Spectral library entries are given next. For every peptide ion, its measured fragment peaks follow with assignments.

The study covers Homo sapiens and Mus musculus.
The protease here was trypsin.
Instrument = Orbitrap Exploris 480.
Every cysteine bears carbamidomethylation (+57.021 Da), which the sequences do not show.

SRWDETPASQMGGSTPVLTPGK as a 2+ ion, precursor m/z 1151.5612
[120.080, 88]
[133.043, 82]
[136.075, 152]
[147.112, 116] (y1)
[169.133, 75] (int. PV-CO)
[175.118, 104]
[197.128, 89] (int. PV)
[204.134, 165] (y2)
[276.064, 103]
[283.144, 187]
[301.186, 999] (y3)
[311.139, 85]
[402.234, 292] (y4)
[439.127, 109]
[458.271, 99]
[515.320, 76] (y5)
[545.246, 115] (b4)
[545.304, 259]
[660.331, 71]
[674.289, 98] (b5)
[711.439, 121] (y7)
[775.335, 190] (b6)
[797.390, 90]
[798.391, 104]
[898.436, 124]
[899.436, 131]
[943.426, 71] (b8)
[1012.524, 95]
[1142.562, 88] (parent-H2O 2+)
[1143.056, 138] (parent-H2O 2+ isotope)
[1158.515, 85] (b10)
[1175.587, 77]
[1276.633, 82]
[1552.691, 74]
[1553.698, 79]
[1591.678, 171] (b15)
[1787.801, 82] (b17)
[1900.885, 109] (b18)
[1957.917, 69]
[2001.933, 167] (b19)
Est. probability: 99%